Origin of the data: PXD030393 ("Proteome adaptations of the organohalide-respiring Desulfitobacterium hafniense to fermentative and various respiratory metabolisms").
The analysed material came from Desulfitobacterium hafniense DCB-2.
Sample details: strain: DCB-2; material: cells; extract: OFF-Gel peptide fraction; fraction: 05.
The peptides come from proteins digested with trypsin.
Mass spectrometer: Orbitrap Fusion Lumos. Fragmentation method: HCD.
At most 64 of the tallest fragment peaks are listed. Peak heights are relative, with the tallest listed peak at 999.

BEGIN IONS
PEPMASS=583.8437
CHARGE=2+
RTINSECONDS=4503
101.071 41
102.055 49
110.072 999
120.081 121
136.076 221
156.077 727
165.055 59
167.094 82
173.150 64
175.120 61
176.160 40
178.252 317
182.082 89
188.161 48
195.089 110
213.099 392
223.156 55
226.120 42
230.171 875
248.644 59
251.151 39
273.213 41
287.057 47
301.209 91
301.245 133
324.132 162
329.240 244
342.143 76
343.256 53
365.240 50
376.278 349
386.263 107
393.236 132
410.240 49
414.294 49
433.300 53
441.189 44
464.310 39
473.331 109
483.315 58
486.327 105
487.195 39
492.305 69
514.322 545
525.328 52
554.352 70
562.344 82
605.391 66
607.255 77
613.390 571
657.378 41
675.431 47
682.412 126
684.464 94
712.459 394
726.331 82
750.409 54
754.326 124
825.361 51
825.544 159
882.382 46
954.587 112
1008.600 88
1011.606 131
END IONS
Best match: (tmt)-VGQVVLEGH - 99%
PTMs: a TMT 6/10/11-plex tag on the N-terminus
Elemental formula: C49[13C]4H88N13[15N]O15
Theoretical neutral mass: 1165.6658 Da
Precursor mass error: +6.0 ppm
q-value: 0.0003
Source protein: Metal-sensitive transcriptional repressor (Dhaf_0101, B8FY65)
Position in protein: 51-59
Organism: Desulfitobacterium hafniense
Neutral mass: 1165.673 Da
Cleavage: one end was not made by the enzyme
Interpreted peaks: 110.072 [imm. H], 230.171 [whole tag], 156.077 [y1], 613.390 [b4], 514.322 [b3], 712.459 [b5], 213.099 [y2], 329.240 [b1], 324.132 [y3-H2O], 825.544 [b6], 301.245 [a1], 1011.606 [b8], 954.587 [b7], 195.089 [y2-H2O], 386.263 [b2], 486.327 [a3], 684.464 [a5], 342.143 [y3], 102.055 [imm. E], 101.071 [imm. Q]